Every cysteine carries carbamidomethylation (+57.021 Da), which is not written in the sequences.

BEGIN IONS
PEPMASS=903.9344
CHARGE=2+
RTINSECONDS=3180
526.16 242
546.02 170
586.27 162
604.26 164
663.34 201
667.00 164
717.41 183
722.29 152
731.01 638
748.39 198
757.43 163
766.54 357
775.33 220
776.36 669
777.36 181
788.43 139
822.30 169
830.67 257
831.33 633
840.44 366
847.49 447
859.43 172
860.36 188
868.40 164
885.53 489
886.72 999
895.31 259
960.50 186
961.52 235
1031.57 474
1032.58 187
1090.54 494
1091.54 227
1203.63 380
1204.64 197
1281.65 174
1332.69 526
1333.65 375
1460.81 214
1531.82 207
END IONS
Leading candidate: [Gln->pyro-Glu]-QREEHIANEIEQAEK
Probability: 99%
Formula: C75H119N23O29 | Calculated monoisotopic mass: 1805.8544 Da | Precursor mass error: -0.1 ppm | Bonds covered: 10 of 14 | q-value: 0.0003 | From protein: ATP synthase subunit b (atpF, A0A7W0BXY8) | Residues: 58-72 | Observed mass: 1805.854 Da | Residues whose order the peaks leave open: Q1-E4, E14-K15
Fragment annotation: y5 at 604.26 | y6 at 717.41 | y8 at 960.50 | y9 at 1031.57 | y11 at 1281.65 | b4 at 526.16 | b5 at 663.34 | b6 at 776.36 | b7 at 847.49 | b8 at 961.52 | b9 at 1090.54 | b9²⁺ at 546.02 | b10 at 1203.63 | b11 at 1332.69 | b11²⁺ at 667.00 | b12 at 1460.81 | b12²⁺ at 731.01 | b13 at 1531.82 | b13²⁺ at 766.54 | y5-H2O at 586.27 | a6 at 748.39 | precursor-H2O²⁺ at 895.31 | b6 M+1 at 777.36 | y9 M+1 at 1032.58 | b9 M+1 at 1091.54 | b10 M+1 at 1204.64 | b11 M+1 at 1333.65

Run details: Source organism: Thermaerobacillus caldiproteolyticus. Sample details: strain: 1A02591; material: culture supernatant (secretome); medium: casein medium (0.3% casein, 0.2% yeast extract, artificial seawater, pH 7.5); time: 12 h growth at 55°C; extract: TCA/acetone precipitated proteins, trypsin digest; genome: JAEILW000000000. Protease used: trypsin. Instrument: LTQ Orbitrap Elite (fragmentation by CID). MS2 resolution: low (0.5 m/z tolerance).